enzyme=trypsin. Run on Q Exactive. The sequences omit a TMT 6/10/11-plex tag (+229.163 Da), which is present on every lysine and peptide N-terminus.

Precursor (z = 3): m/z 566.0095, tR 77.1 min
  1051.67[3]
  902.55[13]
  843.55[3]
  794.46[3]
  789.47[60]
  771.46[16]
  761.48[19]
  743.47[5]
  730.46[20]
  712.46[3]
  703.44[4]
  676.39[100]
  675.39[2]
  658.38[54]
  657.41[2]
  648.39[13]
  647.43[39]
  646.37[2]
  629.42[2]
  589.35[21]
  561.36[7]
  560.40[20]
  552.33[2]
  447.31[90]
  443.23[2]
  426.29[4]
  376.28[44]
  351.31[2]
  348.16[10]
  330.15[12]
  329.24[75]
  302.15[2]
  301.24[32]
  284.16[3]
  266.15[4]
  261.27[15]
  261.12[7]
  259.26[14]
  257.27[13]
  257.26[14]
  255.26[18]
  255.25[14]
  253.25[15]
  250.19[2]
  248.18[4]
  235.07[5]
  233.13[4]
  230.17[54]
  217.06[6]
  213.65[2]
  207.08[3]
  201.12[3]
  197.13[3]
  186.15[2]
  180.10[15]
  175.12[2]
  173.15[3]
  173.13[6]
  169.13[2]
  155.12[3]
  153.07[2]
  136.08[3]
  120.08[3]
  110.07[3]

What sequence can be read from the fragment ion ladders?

Converting the precursor at m/z 566.0095 (3+) to neutral mass gives 1695.007 Da.

We read the y series from the C-terminus, starting from water plus a proton (19.018):
y1 376.28: +357.26 = K(+229.16)
y2 447.31: +71.03 = A
y3 560.40: +113.09 = L/I
y4 647.43: +87.03 = S
y5 794.46: +147.03 = M(+15.99)
The gap from the last y ion to the whole peptide (MH+) is 901.55, which corresponds to residues left unassigned

b ladder, read from the N-terminal end, beginning with a proton (1.007):
b1 329.24: +328.23 = V with the terminal +229.16
b2 426.29: +97.05 = P
b3 589.35: +163.06 = Y
b4 676.39: +87.04 = S
b5 789.47: +113.08 = L/I
b6 902.55: +113.08 = L/I

Record: peptide VPYSILM[Oxidation]SLAK, matched; mass 1695.005 Da, calculated. Note that the steps do not separate L from I.

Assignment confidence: confident
Annotated peaks:
376.28,y1
447.31,y2
560.40,y3
647.43,y4
794.46,y5
329.24,b1
426.29,b2
589.35,b3
676.39,b4
789.47,b5
902.55,b6
629.42,y4-18
730.46,y5-64
843.55,y6-64
675.39,y10-18^2
658.38,b4-18
771.46,b5-18
301.24,a1
561.36,a3
648.39,a4
761.48,a5
173.13,internal SI-28
201.12,internal SI
207.08,internal M[Oxidation]S-28
217.06,internal M[Oxidation]S-18
233.13,internal PY-28
235.07,internal M[Oxidation]S
261.12,internal PY
330.15,internal PYS-18
348.16,internal PYS
136.08,Y immonium
230.17,whole tag